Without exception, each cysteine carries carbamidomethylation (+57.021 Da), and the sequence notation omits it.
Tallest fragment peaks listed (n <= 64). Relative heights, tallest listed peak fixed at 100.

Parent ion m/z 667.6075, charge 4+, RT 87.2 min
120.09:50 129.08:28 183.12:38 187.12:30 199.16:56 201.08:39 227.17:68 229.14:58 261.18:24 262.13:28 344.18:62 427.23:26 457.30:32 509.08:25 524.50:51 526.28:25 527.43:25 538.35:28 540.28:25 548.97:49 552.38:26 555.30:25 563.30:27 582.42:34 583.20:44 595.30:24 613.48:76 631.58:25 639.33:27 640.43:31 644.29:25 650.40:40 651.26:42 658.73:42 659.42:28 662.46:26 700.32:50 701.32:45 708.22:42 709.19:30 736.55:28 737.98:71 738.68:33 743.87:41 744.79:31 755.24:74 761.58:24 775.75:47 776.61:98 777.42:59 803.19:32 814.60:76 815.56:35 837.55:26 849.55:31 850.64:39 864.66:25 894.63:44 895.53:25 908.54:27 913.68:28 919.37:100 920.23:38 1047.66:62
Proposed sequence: LDDLFNLPHQQWLPLHSGAPLGAK (probable)
Formula: C124H187N33O33 | Calculated monoisotopic mass: 2666.3969 Da | Precursor error: +1.5 ppm | Explained intensity: 29% | Protein: Uncharacterized protein (TGME49_290650, S8F073) | Protein's organism: Toxoplasma gondii
Peaks accounted for: 613.48 [y7], 837.55 [y9], 1047.66 [y11], 737.98 [y14^2], 919.37 [y17^2], 775.75 [y21^3], 229.14 [b2], 344.18 [b3], 457.30 [b4], 538.35 [y6-H2O], 595.30 [y7-H2O], 201.08 [a2], 129.08 [y1-H2O or y3-H2O^2], 700.32 [y8 or b6-H2O], 120.09 [Imm-F]

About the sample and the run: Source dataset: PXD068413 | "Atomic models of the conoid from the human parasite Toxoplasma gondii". Origin (species): Toxoplasma gondii. The peptides result from digestion with trypsin. Mass spectrometer: Orbitrap Eclipse. MS2 resolution: low (0.5 m/z tolerance).